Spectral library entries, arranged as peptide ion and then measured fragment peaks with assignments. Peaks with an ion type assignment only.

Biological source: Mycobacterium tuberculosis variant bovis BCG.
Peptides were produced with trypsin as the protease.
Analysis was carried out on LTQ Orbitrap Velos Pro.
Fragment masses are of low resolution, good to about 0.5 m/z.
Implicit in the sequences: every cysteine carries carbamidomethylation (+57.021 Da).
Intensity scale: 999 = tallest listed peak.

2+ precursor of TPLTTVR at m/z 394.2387
171.11 157 <a_2>
175.14 34 <y_1>
199.09 197 <b_2>
274.28 32 <y_2>
294.22 44 <b_3-H2O>
295.28 102 <y_5^2+>
312.24 192 <b_3>
334.86 93 <y_6-H2O^2+>
343.83 999 <y_6^2+>
375.29 243 <y_3>
385.39 706 <p-H2O^2+>
413.28 74 <b_4>
414.26 18 <b_4 isotope>
476.33 652 <y_4>
477.33 126 <y_4 isotope>
571.48 32 <y_5-H2O>
589.40 857 <y_5>
590.43 203 <y_5 isotope>
613.49 21 <b_6>
686.49 78 <y_6>
687.52 24 <y_6 isotope>
Chance of being right: 99%

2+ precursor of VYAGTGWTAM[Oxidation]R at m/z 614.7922
235.07 166 <a_2>
263.07 160 <b_2>
334.25 93 <b_3>
393.05 77 <y_3>
483.77 254 <y_9^2+>
494.22 254 <y_4>
531.29 99 <b_6-H2O>
565.26 144 <y_10^2+>
605.84 999 <p-H2O^2+>
680.30 188 <y_5>
681.40 50 <y_5 isotope>
717.34 97 <b_7-H2O>
737.37 441 <y_6>
738.31 102 <y_6 isotope>
838.40 110 <y_7>
839.45 48 <y_7 isotope>
895.37 327 <y_8>
896.40 99 <y_8 isotope>
966.37 548 <y_9>
967.41 165 <y_9 isotope>
Chance of being right: 99%

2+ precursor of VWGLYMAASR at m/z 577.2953
244.08 25 <y_2-H2O>
258.10 80 <a_2>
262.12 32 <y_2>
286.12 233 <b_2>
333.16 70 <y_3>
343.16 165 <b_3>
404.19 116 <y_4>
405.20 31 <y_4 isotope>
428.22 159 <a_4>
456.22 183 <b_4>
457.31 26 <b_4 isotope>
527.85 154 <y_9^2+>
535.24 206 <y_5>
536.27 43 <y_5 isotope>
568.37 96 <p-H2O^2+>
619.28 98 <b_5>
698.32 570 <y_6>
699.34 140 <y_6 isotope>
750.38 68 <b_6>
751.41 28 <b_6 isotope>
811.44 93 <y_7>
821.38 58 <b_7>
868.43 999 <y_8>
869.40 338 <y_8 isotope>
892.43 39 <b_8>
Chance of being right: 99%

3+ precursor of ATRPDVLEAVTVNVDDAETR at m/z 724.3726
276.11 91 <y_2>
405.22 98 <y_3>
441.85 49 <b_8^2+>
476.29 82 <y_4>
477.37 274 <b_9^2+>
526.88 376 <b_10^2+>
560.48 73 <y_10^2+>
568.38 725 <b_11-H2O^2+>
577.48 492 <b_11^2+>
591.25 121 <y_5>
618.00 854 <b_12-H2O^2+>
627.01 165 <b_12^2+>
675.04 141 <b_13-H2O^2+>
684.02 282 <b_13^2+>
688.29 81 <y_6-H2O>
689.46 46 <y_6-H2O isotope>
706.31 826 <y_6>
707.35 205 <y_6 isotope>
733.30 70 <b_14^2+>
791.16 108 <b_15^2+>
805.36 271 <y_7>
806.35 87 <y_7 isotope>
848.36 63 <b_16^2+>
882.46 163 <b_8>
901.41 101 <y_8-H2O>
902.36 169 <y_8-NH3>
919.39 999 <y_8>
920.39 310 <y_8 isotope>
939.70 145 <b_18-H2O^2+>
948.31 163 <b_18^2+>
953.52 193 <b_9>
954.48 81 <b_9 isotope>
999.13 77 <b_19^2+>
1001.53 76 <y_9-NH3>
1018.45 193 <y_9>
1019.53 63 <y_9 isotope>
1052.57 240 <b_10>
1053.64 75 <b_10 isotope>
1102.47 77 <y_10-NH3>
1119.52 187 <y_10>
1120.56 88 <y_10 isotope>
1135.63 118 <b_11-H2O>
1153.63 93 <b_11>
1252.67 52 <b_12>
Chance of being right: 99%